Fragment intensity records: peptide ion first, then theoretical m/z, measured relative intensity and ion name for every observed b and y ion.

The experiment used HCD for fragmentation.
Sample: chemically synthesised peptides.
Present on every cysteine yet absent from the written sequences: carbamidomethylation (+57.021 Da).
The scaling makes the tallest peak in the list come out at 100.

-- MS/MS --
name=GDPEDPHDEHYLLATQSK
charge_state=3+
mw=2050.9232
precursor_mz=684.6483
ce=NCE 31
ProductMz | int | annotation
--- | --- | ---
147.11 | 9.0 | y1
173.06 | 14.1 | b2
234.14 | 13.3 | y2
270.11 | 3.9 | b3
362.20 | 5.2 | y3
463.25 | 12.4 | y4
514.18 | 4.3 | b5
530.79 | 6.0 | y9(2+)
534.29 | 19.4 | y5
565.21 | 3.3 | b10(2+)
595.31 | 8.5 | y10(2+)
647.37 | 24.0 | y6
652.83 | 10.4 | y11(2+)
703.29 | 3.1 | b12(2+)
721.36 | 19.7 | y12(2+)
760.46 | 21.7 | y7
769.88 | 100.0 | y13(2+)
827.40 | 24.2 | y14(2+)
891.92 | 21.0 | y15(2+)
923.52 | 14.1 | y8
940.44 | 31.3 | y16(2+)
1060.58 | 4.4 | y9
1304.65 | 3.3 | y11

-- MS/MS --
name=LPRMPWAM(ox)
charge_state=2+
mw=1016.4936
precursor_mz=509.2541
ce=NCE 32
ProductMz | int | annotation
--- | --- | ---
166.05 | 100.0 | y1
237.09 | 50.0 | y2
367.25 | 11.9 | b3
391.21 | 7.9 | b6(2+)
423.17 | 4.4 | y3
426.73 | 7.5 | b7(2+)
452.71 | 6.1 | y7(2+)
498.29 | 16.3 | b4
520.22 | 7.2 | y4
595.34 | 5.6 | b5
651.26 | 2.5 | y5
781.42 | 51.1 | b6
807.36 | 8.1 | y6
852.45 | 48.0 | b7
904.42 | 21.2 | y7

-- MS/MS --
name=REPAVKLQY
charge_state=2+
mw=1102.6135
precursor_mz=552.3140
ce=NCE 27
ProductMz | int | annotation
--- | --- | ---
182.08 | 4.1 | y1
286.15 | 20.0 | b2
310.14 | 39.0 | y2
341.21 | 2.1 | b6(2+)
397.75 | 21.0 | b7(2+)
423.22 | 14.4 | y3
454.24 | 10.2 | b4
461.78 | 76.0 | b8(2+)
551.32 | 20.5 | y4
553.31 | 100.0 | b5
650.39 | 1.3 | y5
681.40 | 80.1 | b6
794.49 | 86.8 | b7
818.48 | 10.8 | y7
922.55 | 1.6 | b8
947.52 | 3.5 | y8

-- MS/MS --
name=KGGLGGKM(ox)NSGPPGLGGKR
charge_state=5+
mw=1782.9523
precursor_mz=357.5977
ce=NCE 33
ProductMz | int | annotation
--- | --- | ---
175.12 | 96.2 | y1
186.12 | 12.9 | b2
209.13 | 3.2 | y4(2+)
243.15 | 29.4 | b3
261.16 | 8.3 | y8(3+)
265.67 | 4.7 | y5(2+)
294.18 | 6.5 | y6(2+)
303.21 | 3.8 | y2
342.71 | 100.0 | y7(2+)
356.23 | 21.8 | b4
360.24 | 7.4 | y3
391.24 | 42.4 | y8(2+)
413.25 | 4.1 | b5
417.26 | 45.3 | y4
419.75 | 7.2 | y9(2+)
430.23 | 20.4 | b9(2+)
470.27 | 8.4 | b6
530.34 | 17.7 | y5
587.36 | 82.2 | y6
598.37 | 5.0 | b7
684.42 | 63.1 | y7

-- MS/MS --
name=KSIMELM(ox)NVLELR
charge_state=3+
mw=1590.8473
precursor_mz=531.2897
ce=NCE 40
ProductMz | int | annotation
--- | --- | ---
175.12 | 34.3 | y1
209.13 | 0.5 | y3(2+)
216.13 | 3.0 | b2
265.67 | 1.0 | y4(2+)
288.20 | 56.7 | y2
295.15 | 1.1 | b5(2+)
329.22 | 5.7 | b3
351.70 | 1.6 | b6(2+)
417.25 | 31.8 | y3
425.21 | 2.3 | b7(2+)
460.26 | 8.1 | b4
530.33 | 100.0 | y4
531.77 | 1.5 | b9(2+)
589.30 | 25.1 | b5
629.40 | 12.2 | y5
702.39 | 29.2 | b6
743.44 | 25.9 | y6
849.42 | 5.8 | b7
890.48 | 0.9 | y7
963.46 | 4.5 | b8

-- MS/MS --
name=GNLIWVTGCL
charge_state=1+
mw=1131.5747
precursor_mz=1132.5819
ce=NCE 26
ProductMz | int | annotation
--- | --- | ---
172.07 | 3.1 | b2
285.16 | 36.1 | b3
292.13 | 8.6 | y2
349.15 | 6.9 | y3
398.24 | 42.1 | b4
450.20 | 31.5 | y4
549.27 | 36.7 | y5
584.32 | 54.6 | b5
683.39 | 76.4 | b6
735.35 | 100.0 | y6
784.44 | 34.2 | b7
841.46 | 15.0 | b8
848.43 | 8.1 | y7
961.52 | 2.8 | y8
1001.49 | 25.8 | b9

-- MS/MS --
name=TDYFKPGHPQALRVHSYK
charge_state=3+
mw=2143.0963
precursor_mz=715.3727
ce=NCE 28
ProductMz | int | annotation
--- | --- | ---
147.11 | 12.9 | y1
217.08 | 10.8 | b2
380.15 | 22.9 | b3
527.21 | 5.1 | b4
534.27 | 4.4 | y4
599.84 | 32.9 | y10(2+)
668.37 | 4.8 | y11(2+)
745.40 | 100.0 | y13(2+)
809.45 | 30.4 | y14(2+)
882.99 | 20.7 | y15(2+)
946.44 | 13.2 | b8
964.52 | 11.2 | y16(2+)
1198.67 | 6.2 | y10

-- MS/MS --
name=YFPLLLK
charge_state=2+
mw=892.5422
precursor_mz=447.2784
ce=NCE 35
ProductMz | int | annotation
--- | --- | ---
147.11 | 18.9 | y1
260.20 | 29.2 | y2
292.21 | 21.3 | y5(2+)
311.14 | 7.2 | b2
365.75 | 1.4 | y6(2+)
373.28 | 33.9 | y3
486.36 | 16.1 | y4
583.42 | 100.0 | y5
730.49 | 7.5 | y6

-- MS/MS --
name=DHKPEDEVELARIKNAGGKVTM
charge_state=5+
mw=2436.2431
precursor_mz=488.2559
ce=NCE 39
ProductMz | int | annotation
--- | --- | ---
150.06 | 63.2 | y1
239.62 | 0.8 | b4(2+)
251.11 | 24.7 | y2
253.09 | 100.0 | b2
304.15 | 8.4 | b5(2+)
350.17 | 1.2 | y3
361.66 | 12.7 | b6(2+)
381.19 | 16.6 | b3
426.18 | 16.1 | b7(2+)
473.90 | 3.6 | b12(3+)
475.71 | 8.1 | b8(2+)
478.27 | 3.7 | y4
535.29 | 6.2 | y5
540.24 | 3.7 | b9(2+)
592.31 | 11.0 | b15(3+)
592.31 | 11.0 | y6
607.28 | 6.7 | b5
623.36 | 3.9 | y12(2+)
663.35 | 4.0 | y7
679.90 | 2.8 | y13(2+)
722.31 | 2.0 | b6
744.42 | 2.2 | y14(2+)
851.35 | 8.5 | b7

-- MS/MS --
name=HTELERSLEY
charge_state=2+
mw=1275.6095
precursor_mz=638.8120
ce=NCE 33
ProductMz | int | annotation
--- | --- | ---
182.08 | 11.2 | y1
239.11 | 54.3 | b2
311.12 | 1.8 | y2
368.16 | 5.5 | b3
383.70 | 4.5 | b6(2+)
427.21 | 4.6 | b7(2+)
481.24 | 2.6 | b4
483.75 | 6.3 | b8(2+)
548.28 | 38.3 | b9(2+)
610.28 | 2.1 | b5
667.34 | 13.7 | y5
766.38 | 1.6 | b6
796.38 | 14.2 | y6
853.42 | 1.9 | b7
909.47 | 32.8 | y7
966.50 | 3.2 | b8
1038.51 | 80.7 | y8
1095.54 | 10.5 | b9
1139.56 | 100.0 | y9

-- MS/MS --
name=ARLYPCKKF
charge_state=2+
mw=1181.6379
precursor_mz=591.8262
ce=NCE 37
ProductMz | int | annotation
--- | --- | ---
166.09 | 10.0 | y1
228.15 | 7.5 | b2
294.18 | 39.6 | y2
341.23 | 10.8 | b3
504.29 | 70.7 | b4
509.29 | 16.7 | b8(2+)
761.38 | 39.5 | b6
889.47 | 100.0 | b7